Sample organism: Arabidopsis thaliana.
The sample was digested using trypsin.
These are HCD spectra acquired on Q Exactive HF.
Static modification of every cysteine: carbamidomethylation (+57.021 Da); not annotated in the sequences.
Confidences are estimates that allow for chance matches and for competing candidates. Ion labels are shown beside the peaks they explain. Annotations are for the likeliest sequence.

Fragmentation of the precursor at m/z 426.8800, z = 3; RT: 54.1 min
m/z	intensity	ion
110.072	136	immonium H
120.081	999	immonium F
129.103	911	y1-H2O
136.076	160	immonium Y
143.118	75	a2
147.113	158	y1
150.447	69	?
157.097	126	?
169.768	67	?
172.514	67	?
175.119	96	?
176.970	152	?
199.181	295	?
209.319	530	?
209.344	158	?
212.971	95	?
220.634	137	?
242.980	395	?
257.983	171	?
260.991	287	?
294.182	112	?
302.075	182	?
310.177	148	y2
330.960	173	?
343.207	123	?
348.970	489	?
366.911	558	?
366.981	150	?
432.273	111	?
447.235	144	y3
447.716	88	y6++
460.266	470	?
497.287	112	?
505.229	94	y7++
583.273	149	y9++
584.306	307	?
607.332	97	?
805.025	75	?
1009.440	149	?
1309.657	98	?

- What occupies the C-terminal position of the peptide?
  Lysine, i.e. K.

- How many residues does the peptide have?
  Number of residues: 10.

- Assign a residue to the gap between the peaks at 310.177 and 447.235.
  The residue matching the gap of 137.058 is histidine (H), residue mass 137.059.

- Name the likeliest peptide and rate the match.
  LGVDFYHHYK 0.99

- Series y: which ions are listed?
  y1, y2, y3, y6, y7 and y9.

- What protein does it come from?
  Probable inactive beta-glucosidase 25 (BGLU25, O82772), residues 87 to 96.